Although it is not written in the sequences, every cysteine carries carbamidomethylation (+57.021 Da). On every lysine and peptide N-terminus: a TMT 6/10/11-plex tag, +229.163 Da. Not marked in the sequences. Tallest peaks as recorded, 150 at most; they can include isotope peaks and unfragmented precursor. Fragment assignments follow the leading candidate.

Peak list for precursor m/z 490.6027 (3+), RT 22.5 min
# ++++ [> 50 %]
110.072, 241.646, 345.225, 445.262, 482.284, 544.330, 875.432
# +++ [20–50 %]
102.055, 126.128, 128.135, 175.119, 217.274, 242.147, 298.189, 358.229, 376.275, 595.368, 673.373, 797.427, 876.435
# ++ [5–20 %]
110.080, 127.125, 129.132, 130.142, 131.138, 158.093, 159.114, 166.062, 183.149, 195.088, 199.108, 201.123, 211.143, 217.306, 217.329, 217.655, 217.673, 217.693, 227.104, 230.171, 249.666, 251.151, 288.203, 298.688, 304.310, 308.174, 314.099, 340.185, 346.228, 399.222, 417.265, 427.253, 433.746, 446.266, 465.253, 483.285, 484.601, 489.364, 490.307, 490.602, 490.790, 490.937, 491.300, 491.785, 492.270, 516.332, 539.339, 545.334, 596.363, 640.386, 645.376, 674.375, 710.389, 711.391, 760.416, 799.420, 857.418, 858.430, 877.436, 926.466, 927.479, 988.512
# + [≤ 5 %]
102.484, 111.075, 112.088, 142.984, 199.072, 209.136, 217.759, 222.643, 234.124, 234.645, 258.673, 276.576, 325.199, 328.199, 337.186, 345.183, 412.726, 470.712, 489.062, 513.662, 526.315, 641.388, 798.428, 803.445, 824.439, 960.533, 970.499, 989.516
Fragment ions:
m/z 175.119: y1
m/z 288.203: y2
m/z 345.225: y3
m/z 482.284: y4
m/z 241.646: y4^2
m/z 595.368: y5
m/z 298.189: y5^2
m/z 710.389: y6
m/z 797.427: y7
m/z 926.466: y8
m/z 358.229: b1
m/z 445.262: b2
m/z 544.330: b3
m/z 673.373: b4
m/z 875.432: b6
m/z 988.512: b7
m/z 158.093: y1-17
m/z 328.199: y3-17
m/z 465.253: y4-17
m/z 427.253: b2-18
m/z 526.315: b3-18
m/z 857.418: b6-18
m/z 970.499: b7-18
m/z 417.265: a2
m/z 516.332: a3
m/z 645.376: a4
m/z 484.601: precursor-18^3
m/z 490.602: precursor^3
m/z 195.088: internal HG
m/z 251.151: internal IH
m/z 308.174: internal IHG
m/z 102.055: imm(E)
m/z 110.072: imm(H)
m/z 112.088: imm(R-17)
m/z 230.171: whole tag
m/z 126.128: reporter ion
m/z 127.125: reporter ion
m/z 128.135: reporter ion
m/z 129.132: reporter ion
m/z 130.142: reporter ion
m/z 131.138: reporter ion
m/z 111.075: imm(H) iso1
m/z 242.147: y4^2 iso1
m/z 298.688: y5^2 iso1
m/z 346.228: y3 iso1
m/z 446.266: b2 iso1
m/z 483.285: y4 iso1
m/z 490.937: precursor^3 iso1
m/z 545.334: b3 iso1
m/z 674.375: b4 iso1
m/z 711.391: y6 iso1
m/z 798.428: y7 iso1
m/z 876.435: b6 iso1
m/z 877.436: b6 iso2
m/z 989.516: b7 iso1
Leading candidate: QSVESDIHGLR, probability 99%
PTMs: only the fixed ones
Protein match: Keratin, type I cytoskeletal 18 (Krt18, Q5BJY9)
Location: 169-179
Species: Rattus norvegicus
Precursor neutral mass: 1468.786 Da

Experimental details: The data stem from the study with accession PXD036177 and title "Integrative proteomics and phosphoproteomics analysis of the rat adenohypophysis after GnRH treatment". Sample organism: Rattus norvegicus. Experimental condition: material: adenohypophysis; multiplexed conditions: negative control and GnRH (gonadorelin) treated. Protease: trypsin. Instrument: Q Exactive HF, HCD.